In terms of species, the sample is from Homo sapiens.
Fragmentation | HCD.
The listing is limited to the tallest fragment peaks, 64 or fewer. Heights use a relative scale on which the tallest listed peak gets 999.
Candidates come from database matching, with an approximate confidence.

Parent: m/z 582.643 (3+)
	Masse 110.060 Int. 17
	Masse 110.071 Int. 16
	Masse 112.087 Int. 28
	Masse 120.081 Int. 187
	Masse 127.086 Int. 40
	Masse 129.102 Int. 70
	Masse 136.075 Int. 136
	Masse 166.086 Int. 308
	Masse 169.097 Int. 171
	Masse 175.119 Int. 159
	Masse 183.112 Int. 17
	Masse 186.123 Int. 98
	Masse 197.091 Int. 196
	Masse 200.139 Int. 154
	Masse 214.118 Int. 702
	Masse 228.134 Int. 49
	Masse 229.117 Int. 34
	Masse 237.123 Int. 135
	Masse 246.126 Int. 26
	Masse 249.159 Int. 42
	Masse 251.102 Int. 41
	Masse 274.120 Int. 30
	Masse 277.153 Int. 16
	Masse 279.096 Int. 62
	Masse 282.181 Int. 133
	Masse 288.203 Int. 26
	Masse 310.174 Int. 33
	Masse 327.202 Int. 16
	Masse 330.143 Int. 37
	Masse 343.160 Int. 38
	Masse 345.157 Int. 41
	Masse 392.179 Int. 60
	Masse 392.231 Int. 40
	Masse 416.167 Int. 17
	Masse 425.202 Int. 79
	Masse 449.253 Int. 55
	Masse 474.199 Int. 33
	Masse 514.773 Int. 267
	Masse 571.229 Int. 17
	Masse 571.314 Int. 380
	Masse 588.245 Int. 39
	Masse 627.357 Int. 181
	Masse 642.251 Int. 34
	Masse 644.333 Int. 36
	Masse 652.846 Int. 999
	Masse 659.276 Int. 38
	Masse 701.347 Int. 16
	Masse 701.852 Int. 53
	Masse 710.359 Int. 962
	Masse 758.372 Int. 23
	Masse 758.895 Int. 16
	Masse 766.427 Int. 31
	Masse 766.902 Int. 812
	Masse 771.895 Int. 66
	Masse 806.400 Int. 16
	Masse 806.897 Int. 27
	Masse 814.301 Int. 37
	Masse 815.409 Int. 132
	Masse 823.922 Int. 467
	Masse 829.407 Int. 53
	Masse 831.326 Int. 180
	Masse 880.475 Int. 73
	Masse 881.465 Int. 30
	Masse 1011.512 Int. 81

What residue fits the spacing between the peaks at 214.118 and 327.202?
The step is 113.084; leucine or isoleucine (L/I) has residue mass 113.084 and matches it.

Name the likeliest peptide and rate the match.
* VNIDYLMNRPQNLR - 99%

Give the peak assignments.
112.087,immonium R-NH3
136.075,immonium Y
175.119,y1
186.123,a2
197.091,b2-NH3
200.139,int. NI-CO
214.118,b2
228.134,int. NI
229.117,int. ID
249.159,int. YL-CO
251.102,int. DY-CO
277.153,int. YL
279.096,int. DY
288.203,y2
310.174,b3-NH3
327.202,b3
343.160,int. NID
392.179,int. IDY
392.231,y6^2
425.202,b4-NH3
449.253,y7^2
514.773,y8^2
571.314,y9^2
627.357,y5
644.333,y10-NH3^2
652.846,y10^2
701.347,b6-NH3
701.852,y11-NH3^2
710.359,y11^2
766.427,y6-NH3
766.902,y12^2
815.409,y13-NH3^2
823.922,y13^2
880.475,y7-NH3
1011.512,y8-NH3